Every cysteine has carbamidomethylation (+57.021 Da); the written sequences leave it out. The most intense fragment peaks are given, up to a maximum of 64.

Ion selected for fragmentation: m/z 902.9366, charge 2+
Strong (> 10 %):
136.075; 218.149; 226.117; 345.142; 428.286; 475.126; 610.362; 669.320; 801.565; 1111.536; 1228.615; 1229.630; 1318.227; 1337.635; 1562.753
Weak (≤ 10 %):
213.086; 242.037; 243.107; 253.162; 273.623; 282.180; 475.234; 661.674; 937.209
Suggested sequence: NQPQPEASGGNDPIPQR, probability 90%
Modifications: none; Molecular formula: C74H117N25O28; Theoretical neutral mass: 1803.8500 Da; Precursor mass error: +4.8 ppm; Backbone bonds with an ion: 4 of 16; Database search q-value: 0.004; Source protein: non-specific serine/threonine protein kinase (MEDL_2396, A0A8S3PSU3); Observed mass: 1803.859 Da
Labelled peaks: y5+ at 610.362 | y11+ at 1111.536 | y13+ at 1337.635 | y13++ at 669.320 | y15+ at 1562.753 | b2+ at 243.107

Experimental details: Material from Mytilus edulis was analysed. Sample details: material: digestive gland mitochondria; extract: phosphoprotein enrichment; treatment: normoxic control. Proteins were proteolysed with trypsin. These spectra were measured on Q Exactive.